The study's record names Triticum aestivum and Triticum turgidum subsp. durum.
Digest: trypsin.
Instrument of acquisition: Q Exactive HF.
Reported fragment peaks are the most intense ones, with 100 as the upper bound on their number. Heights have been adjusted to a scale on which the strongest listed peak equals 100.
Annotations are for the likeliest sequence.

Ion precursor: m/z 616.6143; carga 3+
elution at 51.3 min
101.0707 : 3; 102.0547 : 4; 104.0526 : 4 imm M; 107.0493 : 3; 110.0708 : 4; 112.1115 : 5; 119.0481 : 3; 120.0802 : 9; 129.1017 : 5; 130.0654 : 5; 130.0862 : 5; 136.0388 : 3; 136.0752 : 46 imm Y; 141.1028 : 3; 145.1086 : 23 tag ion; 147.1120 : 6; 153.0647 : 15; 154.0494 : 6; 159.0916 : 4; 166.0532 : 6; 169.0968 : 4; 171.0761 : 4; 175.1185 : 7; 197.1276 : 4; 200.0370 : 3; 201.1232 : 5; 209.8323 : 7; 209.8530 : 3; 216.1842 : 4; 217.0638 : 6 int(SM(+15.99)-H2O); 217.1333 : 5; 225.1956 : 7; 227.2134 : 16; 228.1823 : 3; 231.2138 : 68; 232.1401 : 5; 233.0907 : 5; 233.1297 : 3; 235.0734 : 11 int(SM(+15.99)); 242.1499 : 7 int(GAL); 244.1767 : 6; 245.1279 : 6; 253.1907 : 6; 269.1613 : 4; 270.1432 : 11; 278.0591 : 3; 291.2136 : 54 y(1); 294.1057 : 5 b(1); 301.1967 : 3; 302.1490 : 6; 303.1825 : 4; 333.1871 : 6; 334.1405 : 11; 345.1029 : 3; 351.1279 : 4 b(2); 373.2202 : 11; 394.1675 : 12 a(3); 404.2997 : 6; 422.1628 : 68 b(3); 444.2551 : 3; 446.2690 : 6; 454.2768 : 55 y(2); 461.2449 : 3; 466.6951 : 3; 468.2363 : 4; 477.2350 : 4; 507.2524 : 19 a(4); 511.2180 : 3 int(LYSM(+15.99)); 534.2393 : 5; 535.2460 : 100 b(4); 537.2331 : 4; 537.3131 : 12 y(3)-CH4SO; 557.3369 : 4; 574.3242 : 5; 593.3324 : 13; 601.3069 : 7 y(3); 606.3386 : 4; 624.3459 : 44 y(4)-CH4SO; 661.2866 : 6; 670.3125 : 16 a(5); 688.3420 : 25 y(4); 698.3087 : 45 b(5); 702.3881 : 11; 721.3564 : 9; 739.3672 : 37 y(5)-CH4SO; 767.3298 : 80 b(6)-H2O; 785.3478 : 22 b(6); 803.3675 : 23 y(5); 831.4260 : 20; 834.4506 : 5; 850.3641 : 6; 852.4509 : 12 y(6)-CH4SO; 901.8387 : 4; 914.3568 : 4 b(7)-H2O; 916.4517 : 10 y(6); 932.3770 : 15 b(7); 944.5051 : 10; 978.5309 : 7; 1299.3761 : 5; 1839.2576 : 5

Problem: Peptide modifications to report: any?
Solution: Yep: an iTRAQ 4-plex tag on the N-terminus, methylthio (MMTS) blocking on C1, oxidation on M7, oxidation on M11 and an iTRAQ 4-plex tag on K13.

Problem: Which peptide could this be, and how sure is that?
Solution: (+144.10)-C(+45.99)GALYSM(+15.99)LDSM(+15.99)YK(+144.10)
Match confidence: 0.99
Lower-ranked matches: none found

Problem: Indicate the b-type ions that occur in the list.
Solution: b1, b2, b3, b4, b5, b6 and b7.

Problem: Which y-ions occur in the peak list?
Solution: y1, y2, y3, y4, y5 and y6.

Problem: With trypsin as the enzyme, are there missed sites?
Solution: There are none.